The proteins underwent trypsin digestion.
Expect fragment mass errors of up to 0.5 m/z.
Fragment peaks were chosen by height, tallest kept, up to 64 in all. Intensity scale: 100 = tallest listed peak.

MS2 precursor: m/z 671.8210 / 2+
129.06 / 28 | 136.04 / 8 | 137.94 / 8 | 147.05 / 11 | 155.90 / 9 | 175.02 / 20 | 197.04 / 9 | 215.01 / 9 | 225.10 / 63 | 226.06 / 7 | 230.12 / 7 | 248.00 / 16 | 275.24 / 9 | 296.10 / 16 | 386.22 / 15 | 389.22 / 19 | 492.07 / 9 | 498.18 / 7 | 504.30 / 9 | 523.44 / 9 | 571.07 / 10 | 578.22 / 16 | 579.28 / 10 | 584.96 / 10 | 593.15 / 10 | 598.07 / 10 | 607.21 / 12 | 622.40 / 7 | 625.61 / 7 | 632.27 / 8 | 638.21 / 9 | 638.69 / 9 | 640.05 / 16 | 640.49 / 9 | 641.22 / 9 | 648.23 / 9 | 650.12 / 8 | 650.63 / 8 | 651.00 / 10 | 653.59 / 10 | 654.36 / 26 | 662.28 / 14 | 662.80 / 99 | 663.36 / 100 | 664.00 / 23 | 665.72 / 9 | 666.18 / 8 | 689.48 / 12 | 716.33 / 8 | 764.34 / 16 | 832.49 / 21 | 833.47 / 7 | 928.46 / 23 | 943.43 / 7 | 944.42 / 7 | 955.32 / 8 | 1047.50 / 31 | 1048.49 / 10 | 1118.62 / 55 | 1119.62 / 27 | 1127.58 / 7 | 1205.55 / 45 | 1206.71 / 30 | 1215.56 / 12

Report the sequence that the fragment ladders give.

From precursor m/z 671.8210 and charge 2+, the neutral mass comes to 1341.627 Da.

y ions read from the C-terminal end; the starting point is water plus a proton (19.018):
y1 175.02: +156.00 = R
y3 389.22: +214.20 = maybe D + V, or L/I + T; order not shown
y4 504.30: +115.08 = D
y5 632.27: +127.97 = K/Q
y6 689.48: +57.21 = G
y? 832.49: +143.01 = a gap of unknown composition
y? 1047.50: +215.01 = maybe K/Q + S, or N + T; order not shown
y? 1118.62: +71.12 = A
y? 1205.55: +86.93 = S
Whole peptide (MH+) minus the last y ion: 137.08 = H

b fragments, read from the N-terminus, starting with one proton (1.007):
b2 225.10: +224.09 = maybe H + S; order not shown
b3 296.10: +71.00 = A
b? 654.36: +358.26 = a gap of unknown composition

The steps fix HSA<215.01><143.01>G(K/Q)D<214.20>R, where a mass stands for residues that they leave open.

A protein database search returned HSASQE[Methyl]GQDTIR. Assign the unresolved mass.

The gap of 215.01 is SQ, calculated 215.091.
The gap of 143.01 is E[Methyl], calculated 143.058.
The gap of 214.20 is TI, calculated 214.132.
Peptide mass: 1341.627 Da (calculated).

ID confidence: strong
Ion assignments: 175.02 -> y1, 197.04 -> a2, 225.10 -> b2, 296.10 -> b3, 389.22 -> y3, 504.30 -> y4, 584.96 -> b11++, 632.27 -> y5, 654.36 -> b6, 662.80 -> precursor-H2O++, 689.48 -> y6, 832.49 -> y7, 833.47 -> y7 M+1, 943.43 -> y8-NH3, 1047.50 -> y9, 1048.49 -> y9 M+1, 1118.62 -> y10, 1119.62 -> y10 M+1, 1205.55 -> y11, 1206.71 -> y11 M+1